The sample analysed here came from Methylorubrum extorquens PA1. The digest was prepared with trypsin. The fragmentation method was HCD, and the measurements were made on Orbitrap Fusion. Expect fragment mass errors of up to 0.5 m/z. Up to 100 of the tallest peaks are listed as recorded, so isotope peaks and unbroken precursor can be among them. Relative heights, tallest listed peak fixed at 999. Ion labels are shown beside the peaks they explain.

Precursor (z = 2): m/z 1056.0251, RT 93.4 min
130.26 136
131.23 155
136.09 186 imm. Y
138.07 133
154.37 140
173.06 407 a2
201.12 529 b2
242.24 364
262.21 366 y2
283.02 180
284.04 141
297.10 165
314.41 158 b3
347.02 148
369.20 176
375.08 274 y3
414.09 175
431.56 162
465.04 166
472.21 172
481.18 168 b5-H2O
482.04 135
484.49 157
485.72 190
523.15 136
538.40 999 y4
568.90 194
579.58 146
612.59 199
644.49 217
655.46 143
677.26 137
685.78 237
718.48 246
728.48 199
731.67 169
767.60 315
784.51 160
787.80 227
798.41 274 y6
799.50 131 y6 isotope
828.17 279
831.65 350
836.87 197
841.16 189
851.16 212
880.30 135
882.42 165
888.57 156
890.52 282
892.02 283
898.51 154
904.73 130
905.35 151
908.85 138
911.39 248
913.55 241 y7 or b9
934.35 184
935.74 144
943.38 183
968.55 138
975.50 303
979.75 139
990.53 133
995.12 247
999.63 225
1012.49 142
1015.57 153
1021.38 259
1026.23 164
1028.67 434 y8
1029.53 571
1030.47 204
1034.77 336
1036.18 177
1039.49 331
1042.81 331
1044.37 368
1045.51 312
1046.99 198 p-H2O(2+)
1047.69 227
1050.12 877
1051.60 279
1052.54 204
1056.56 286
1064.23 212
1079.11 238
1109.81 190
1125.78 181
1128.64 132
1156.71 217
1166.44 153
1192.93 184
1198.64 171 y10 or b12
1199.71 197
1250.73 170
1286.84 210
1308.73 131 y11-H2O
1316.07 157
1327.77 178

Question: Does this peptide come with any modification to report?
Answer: No, none.

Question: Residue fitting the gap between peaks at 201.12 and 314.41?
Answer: With a residue mass of 113.08, leucine or isoleucine (L/I) matches the gap of 113.29.

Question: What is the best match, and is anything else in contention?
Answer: SILQGDGNQAVDDLFYLSR
Conf.: 0.99
Other contenders: none

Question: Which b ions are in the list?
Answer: b2 and b3.